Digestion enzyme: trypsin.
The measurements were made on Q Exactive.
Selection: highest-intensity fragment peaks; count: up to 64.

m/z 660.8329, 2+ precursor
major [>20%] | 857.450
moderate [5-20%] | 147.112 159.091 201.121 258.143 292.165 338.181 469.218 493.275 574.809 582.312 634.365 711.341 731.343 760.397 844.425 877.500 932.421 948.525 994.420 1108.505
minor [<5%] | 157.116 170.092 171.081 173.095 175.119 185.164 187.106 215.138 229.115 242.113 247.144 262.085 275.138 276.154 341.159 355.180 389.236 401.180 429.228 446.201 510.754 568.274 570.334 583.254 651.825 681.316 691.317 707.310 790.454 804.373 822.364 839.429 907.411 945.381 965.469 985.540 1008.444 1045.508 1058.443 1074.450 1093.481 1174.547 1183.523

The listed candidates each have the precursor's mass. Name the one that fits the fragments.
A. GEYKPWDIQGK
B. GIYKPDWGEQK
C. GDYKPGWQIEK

GDYKPGWQIEK, candidate C. The b and y ions that match come to 2 for A, 2 for B and 12 for C.

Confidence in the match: 99%
Fragment annotation: 857.450 -> y7; 292.165 -> internal YK; 469.218 -> internal PGWQ; 574.809 -> y9²⁺; 147.112 -> y1; 760.397 -> y6; 711.341 -> internal PGWQIE; 493.275 -> y8²⁺; 159.091 -> imm. W; 932.421 -> b8; 258.143 -> y2-H2O; 651.825 -> prec-H2O²⁺; 446.201 -> b4-H2O; 276.154 -> y2; 1045.508 -> b9; 1174.547 -> b10; 429.228 -> y7²⁺; 389.236 -> y3; 985.540 -> y8; 341.159 -> internal PGW